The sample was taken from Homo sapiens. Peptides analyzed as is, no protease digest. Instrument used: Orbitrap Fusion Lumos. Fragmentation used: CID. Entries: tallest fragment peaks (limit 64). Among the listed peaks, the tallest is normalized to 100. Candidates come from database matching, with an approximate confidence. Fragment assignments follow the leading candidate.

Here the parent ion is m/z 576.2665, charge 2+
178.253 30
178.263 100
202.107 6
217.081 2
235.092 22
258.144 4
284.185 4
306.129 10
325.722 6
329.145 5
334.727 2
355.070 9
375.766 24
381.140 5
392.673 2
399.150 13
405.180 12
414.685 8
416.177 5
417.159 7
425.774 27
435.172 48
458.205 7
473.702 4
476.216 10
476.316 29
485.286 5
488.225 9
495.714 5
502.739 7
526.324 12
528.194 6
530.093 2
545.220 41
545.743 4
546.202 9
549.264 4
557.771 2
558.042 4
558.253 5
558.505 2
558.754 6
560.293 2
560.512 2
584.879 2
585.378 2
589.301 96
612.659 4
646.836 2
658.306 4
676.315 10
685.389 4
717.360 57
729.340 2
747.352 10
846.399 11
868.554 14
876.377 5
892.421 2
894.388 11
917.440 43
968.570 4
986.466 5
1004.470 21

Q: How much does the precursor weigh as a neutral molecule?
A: The value is 1150.518 Da, the product of (m/z − 1.00728) and 2.

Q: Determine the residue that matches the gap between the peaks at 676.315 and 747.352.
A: A difference of 71.037 is observed; it matches alanine (A), residue mass 71.037.

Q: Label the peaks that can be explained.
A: 589.301 b6; 717.360 b7; 435.172 y4; 917.440 b9; 545.220 y5-H2O; 235.092 y2; 1004.470 b10; 405.180 b4; 894.388 y8; 846.399 b8; 476.216 b5; 747.352 y7; 306.129 y3; 676.315 y6; 546.202 y5-NH3; 417.159 y4-H2O; 458.205 b5-H2O; 329.145 internal QEA; 876.377 y8-H2O; 416.177 internal QEAS; 986.466 b10-H2O; 258.144 b3; 658.306 y6-H2O; 217.081 y2-H2O; 729.340 y7-H2O

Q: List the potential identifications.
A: SAVM[Oxidation]ALQEASE 0.99

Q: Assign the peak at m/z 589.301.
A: m/z 589.301 = b6; the first 6 residues (SAVMAL), charge 1+.